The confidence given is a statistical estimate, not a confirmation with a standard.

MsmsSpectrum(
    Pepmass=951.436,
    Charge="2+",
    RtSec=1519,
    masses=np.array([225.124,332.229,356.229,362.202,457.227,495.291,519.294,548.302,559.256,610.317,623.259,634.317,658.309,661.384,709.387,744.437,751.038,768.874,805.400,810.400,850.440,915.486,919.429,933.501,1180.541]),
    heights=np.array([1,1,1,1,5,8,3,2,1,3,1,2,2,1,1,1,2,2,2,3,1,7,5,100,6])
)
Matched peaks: 1180.541 (y10) | 919.429 (parent-CH4SO++) | 548.302 (y5) | 768.874 (y13++) | 362.202 (y3) | 623.259 (b5) | 661.384 (y6)
Peptide: M[Oxidation]SMKEVDEQM[Oxidation]LSVQSK
Confidence: weak, 50%
Could also be: MSM[Oxidation]KEVDEQM[Oxidation]LSVQSK, weak, 40%
The peaks do not settle the modification site.

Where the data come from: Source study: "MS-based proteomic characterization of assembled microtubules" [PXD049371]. This one is from Bos taurus. Recorded for this sample: material: purified brain tubulin; treatment: none (purified tubulin). Digested with trypsin. The instrument used was Q Exactive HF.